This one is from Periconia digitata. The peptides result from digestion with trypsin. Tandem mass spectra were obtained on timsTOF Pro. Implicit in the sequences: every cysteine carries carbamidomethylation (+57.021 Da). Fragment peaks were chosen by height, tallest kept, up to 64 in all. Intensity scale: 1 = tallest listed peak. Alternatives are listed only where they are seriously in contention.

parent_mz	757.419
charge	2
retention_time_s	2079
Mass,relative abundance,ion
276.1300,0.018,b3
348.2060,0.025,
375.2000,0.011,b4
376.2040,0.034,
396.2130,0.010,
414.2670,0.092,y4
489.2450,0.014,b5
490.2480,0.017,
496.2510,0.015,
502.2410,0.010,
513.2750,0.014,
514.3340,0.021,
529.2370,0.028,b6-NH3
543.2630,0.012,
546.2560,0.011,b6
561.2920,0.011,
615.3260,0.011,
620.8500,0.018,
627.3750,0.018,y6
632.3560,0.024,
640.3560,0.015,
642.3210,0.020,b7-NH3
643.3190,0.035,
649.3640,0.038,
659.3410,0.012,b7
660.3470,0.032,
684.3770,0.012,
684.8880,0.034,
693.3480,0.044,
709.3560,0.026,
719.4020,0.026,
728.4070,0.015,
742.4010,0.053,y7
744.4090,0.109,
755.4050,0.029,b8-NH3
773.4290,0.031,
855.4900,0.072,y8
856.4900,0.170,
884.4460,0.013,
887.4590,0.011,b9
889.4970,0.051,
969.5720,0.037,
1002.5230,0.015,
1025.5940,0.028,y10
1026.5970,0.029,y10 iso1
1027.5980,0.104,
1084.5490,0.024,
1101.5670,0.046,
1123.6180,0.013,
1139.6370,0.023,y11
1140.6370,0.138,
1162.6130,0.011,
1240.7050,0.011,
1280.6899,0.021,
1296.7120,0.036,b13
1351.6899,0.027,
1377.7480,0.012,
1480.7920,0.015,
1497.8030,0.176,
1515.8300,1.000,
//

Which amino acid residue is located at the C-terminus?
Lysine [K].

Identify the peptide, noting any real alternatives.
FAGVNGLLDNVPVAK (0.99)

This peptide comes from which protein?
ATP synthase subunit alpha (PDIGIT_LOCUS2153, A0A9W4U388), residues 490 to 504.

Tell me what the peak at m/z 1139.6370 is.
m/z 1139.6370 represents y11, namely the last 11 residues (NGLLDNVPVAK), charge 1+.

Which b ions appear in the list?
b3, b4, b5, b6, b7, b9 and b13.